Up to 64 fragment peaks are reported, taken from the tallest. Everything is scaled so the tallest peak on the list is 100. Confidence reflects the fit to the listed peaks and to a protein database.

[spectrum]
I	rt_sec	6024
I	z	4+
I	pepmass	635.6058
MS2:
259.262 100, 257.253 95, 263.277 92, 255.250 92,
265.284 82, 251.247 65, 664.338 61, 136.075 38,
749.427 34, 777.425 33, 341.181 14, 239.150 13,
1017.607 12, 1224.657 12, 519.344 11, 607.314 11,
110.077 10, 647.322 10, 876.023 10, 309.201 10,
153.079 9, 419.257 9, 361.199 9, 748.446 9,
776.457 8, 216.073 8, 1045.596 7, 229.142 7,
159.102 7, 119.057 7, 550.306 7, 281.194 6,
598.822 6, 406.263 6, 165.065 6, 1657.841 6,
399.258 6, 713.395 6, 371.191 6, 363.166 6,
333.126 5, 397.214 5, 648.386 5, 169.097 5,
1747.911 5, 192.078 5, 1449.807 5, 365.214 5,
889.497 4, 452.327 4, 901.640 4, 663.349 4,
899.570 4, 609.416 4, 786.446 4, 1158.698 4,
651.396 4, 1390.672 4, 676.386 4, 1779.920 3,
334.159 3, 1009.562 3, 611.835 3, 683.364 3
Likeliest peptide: (+304.21)-TIEQNLSNINVSEADRK(+304.21)
Confidence: 0.90
Mods: a TMTpro tag on the N-terminus and a TMTpro tag on K17
Calculated mass: 2538.3899 Da
Error: +1.7 ppm
Bond coverage: 7 of 16
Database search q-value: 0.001
Precursor neutral mass: 2538.394 Da
Residues whose order the peaks leave open: N5-S7, N8-I9, N10-V11, S12-K17
Labelled peaks:
1009.562 y6
611.835 y8^2
1449.807 y10
406.263 b1
519.344 b2
648.386 b3
776.457 b4

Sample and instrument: Sample: Cricetulus griseus. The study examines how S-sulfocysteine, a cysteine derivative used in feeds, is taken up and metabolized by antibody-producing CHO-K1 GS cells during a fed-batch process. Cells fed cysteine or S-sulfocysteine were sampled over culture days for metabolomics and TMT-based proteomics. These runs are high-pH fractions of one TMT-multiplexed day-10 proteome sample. Recorded for this sample: run type: fraction series; strain: CHO-K1 GS; material: cells; extract: tryptic peptides, high pH reversed-phase fraction; fraction: fraction 2. enzyme=trypsin. The mass spectrometer used for acquisition was timsTOF Pro.